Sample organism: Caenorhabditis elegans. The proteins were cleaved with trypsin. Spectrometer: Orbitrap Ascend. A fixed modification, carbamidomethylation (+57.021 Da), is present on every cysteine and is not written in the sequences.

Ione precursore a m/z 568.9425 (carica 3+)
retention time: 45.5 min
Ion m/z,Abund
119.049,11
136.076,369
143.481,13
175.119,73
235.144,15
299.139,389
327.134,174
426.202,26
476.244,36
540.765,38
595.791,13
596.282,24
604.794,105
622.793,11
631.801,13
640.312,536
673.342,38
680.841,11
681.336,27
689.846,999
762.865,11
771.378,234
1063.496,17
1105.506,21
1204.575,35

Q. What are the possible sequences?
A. YYVAQENFPFRDR (secure, 99%)

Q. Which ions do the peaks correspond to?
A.
ion	m/z
y11++	689.846
y10++	640.312
a2+	299.139
immonium Y	136.076
y12++	771.378
b2+	327.134
y9++	604.794
y1+	175.119
y8++	540.765
y5-NH3+	673.342
y7++	476.244
y11-NH3++	681.336
b3+	426.202
y9-NH3++	596.282
y8-NH3+	1063.496
y10-NH3++	631.801
y9-H2O++	595.791
y11-H2O++	680.841
y12-NH3++	762.865

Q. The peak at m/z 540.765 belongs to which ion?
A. You are looking at y8++ at m/z 540.765, which corresponds to the last 8 residues (ENFPFRDR), charge 2+.

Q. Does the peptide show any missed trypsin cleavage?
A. 1, namely after R11.

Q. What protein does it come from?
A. Condensin complex subunit 1 (dpy-28, Q9U2M1), residues 590 to 602.

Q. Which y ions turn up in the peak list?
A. y1, y7, y8, y9, y10, y11 and y12.